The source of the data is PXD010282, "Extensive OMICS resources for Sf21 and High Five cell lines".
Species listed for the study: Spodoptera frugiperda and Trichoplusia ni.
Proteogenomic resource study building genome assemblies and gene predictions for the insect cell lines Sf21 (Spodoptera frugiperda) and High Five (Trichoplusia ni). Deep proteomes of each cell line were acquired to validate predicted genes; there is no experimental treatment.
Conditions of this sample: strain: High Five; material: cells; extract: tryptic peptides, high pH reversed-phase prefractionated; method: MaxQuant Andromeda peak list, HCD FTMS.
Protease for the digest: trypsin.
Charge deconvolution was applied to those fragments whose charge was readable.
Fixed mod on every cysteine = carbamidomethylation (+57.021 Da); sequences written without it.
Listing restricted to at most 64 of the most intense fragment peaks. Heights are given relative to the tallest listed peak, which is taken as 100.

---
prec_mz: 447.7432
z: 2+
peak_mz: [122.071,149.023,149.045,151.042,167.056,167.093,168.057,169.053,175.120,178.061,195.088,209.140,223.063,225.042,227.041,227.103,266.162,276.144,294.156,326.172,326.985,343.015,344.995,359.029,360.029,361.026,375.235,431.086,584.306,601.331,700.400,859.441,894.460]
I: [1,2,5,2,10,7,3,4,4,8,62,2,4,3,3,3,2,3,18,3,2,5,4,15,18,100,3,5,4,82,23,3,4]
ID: GHVPEVTR 95%
Modified residues: none | Molecular formula: C38H63N13O12 | Theoretical neutral mass: 893.4719 Da | Explained intensity: 51% | Bond coverage: 4 of 7 | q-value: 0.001 | Observed mass: 893.472 Da
Explained peaks:
| m/z | ion |
|---|---|
| 175.120 | y1 |
| 375.235 | y3 |
| 601.331 | y5 |
| 700.400 | y6 |
| 195.088 | b2 |
| 294.156 | b3 |
| 584.306 | y5-NH3 |
| 276.144 | b3-H2O |
| 167.093 | a2 |
| 266.162 | a3 |
| 227.103 | internal-PE |
| 326.172 | internal-VPE |